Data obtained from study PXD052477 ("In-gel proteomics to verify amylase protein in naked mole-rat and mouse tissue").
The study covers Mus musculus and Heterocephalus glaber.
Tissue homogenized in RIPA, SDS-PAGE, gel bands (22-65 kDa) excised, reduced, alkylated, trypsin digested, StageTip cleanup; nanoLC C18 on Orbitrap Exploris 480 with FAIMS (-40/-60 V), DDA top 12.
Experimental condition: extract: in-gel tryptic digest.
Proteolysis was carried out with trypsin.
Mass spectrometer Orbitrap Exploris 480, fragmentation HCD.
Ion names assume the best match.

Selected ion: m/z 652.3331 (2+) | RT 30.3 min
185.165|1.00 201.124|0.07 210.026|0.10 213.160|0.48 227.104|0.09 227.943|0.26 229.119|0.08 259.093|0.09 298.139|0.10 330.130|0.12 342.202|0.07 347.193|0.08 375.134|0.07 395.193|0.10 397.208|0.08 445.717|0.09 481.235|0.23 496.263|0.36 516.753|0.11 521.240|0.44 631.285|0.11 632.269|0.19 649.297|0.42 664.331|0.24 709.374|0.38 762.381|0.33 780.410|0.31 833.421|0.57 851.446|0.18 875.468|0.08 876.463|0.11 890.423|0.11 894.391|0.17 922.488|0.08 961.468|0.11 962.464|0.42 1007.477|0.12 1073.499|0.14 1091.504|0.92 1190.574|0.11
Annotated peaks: 185.165 (a(2)); 201.124 (internal VE-28); 213.160 (b(2)); 229.119 (internal VE); 259.093 (internal EE); 330.130 (internal EEA); 342.202 (b(3)); 347.193 (y(3)); 375.134 (internal C[Propionamide]AE); 521.240 (y(4)); 631.285 (y(5)-18); 632.269 (y(5)-17); 649.297 (y(5)); 762.381 (y(6)); 833.421 (y(7)); 962.464 (y(8)); 1073.499 (y(9)-18); 1091.504 (y(9)); 1190.574 (y(10))
Candidate: LVEEAIQC[Propionamide]AEK
Reliability: moderate